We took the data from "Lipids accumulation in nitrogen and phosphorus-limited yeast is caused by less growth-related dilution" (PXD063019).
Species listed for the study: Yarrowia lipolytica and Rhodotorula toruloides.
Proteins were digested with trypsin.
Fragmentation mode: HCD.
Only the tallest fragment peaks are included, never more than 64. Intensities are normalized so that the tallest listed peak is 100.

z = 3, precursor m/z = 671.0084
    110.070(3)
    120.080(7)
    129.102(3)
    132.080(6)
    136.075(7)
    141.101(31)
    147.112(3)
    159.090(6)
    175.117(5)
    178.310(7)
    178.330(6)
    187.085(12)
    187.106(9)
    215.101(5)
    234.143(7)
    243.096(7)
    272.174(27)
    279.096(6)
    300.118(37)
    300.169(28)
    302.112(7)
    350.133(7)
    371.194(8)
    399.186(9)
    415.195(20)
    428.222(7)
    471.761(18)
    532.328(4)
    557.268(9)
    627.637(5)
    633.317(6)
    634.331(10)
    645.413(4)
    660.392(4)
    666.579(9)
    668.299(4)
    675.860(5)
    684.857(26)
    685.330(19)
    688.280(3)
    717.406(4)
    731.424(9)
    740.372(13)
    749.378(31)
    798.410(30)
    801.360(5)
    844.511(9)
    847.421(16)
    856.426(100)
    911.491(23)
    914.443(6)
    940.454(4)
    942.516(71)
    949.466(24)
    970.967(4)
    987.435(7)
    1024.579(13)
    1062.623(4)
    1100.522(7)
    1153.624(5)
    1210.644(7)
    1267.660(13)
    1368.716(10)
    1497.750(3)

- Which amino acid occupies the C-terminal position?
  Lysine (K).

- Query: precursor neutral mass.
  By the relation M = (m/z − 1.00728) × 3, M is 2010.003 Da.

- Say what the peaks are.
    147.112 y1
  234.143 y2
  428.222 y4
  557.268 y5
  685.330 y6
  798.410 y7
  911.491 y8
  1024.579 y9
  1153.624 y10
  1210.644 y11
  1267.660 y12
  634.331 y12++
  1368.716 y13
  684.857 y13++
  1497.750 y14
  749.378 y14++
  856.426 y16++
  949.466 y17++
  633.317 y17+++
  300.169 b2
  415.195 b3
  987.435 b9
  1100.522 b10
  129.102 y1-H2O
  668.299 y6-NH3
  675.860 y13-H2O++
  740.372 y14-H2O++
  847.421 y16-H2O++
  940.454 y17-H2O++
  272.174 a2
  187.106 DV-CO internal
  215.101 DV internal
  302.112 WD internal
  371.194 LQE internal
  110.070 H immonium
  159.090 W immonium

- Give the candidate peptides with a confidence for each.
  LWDVETGGELLLQEGHSK (0.99)